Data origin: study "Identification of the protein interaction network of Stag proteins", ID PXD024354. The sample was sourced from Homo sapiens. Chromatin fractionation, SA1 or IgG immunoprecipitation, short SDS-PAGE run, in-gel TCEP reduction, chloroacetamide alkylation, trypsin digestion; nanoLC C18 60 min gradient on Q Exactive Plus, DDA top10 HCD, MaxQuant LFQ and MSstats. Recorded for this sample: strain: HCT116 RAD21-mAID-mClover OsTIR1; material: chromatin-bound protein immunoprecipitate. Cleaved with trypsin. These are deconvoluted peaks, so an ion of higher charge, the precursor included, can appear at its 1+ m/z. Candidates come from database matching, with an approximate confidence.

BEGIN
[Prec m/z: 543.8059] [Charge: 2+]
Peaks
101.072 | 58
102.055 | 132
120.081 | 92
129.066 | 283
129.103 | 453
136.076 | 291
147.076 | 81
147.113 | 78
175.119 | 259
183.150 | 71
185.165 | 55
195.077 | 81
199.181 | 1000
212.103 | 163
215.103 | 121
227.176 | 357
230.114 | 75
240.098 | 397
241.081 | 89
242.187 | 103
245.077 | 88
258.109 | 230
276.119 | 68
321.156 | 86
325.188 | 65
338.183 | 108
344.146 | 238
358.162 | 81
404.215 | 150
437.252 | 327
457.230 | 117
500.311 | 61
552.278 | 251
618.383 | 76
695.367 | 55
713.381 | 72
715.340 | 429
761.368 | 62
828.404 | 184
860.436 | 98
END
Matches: {"IIVDELKQE": 0.98}
Mods: none
Chemical formula: C48H83N11O17
Error: +0.4 ppm
Intensity explained: 37%
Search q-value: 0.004
Measured neutral mass: 1085.597 Da
Termini: one end was not made by the enzyme
Fragment assignments: 276.119 = y(2) | 404.215 = y(3) | 761.368 = y(6) | 860.436 = y(7) | 227.176 = b(2) | 258.109 = y(2)-H2O | 199.181 = a(2) | 344.146 = VDE internal | 358.162 = DEL internal | 457.230 = IVDE internal | 101.072 = Imm-Q | 102.055 = Imm-E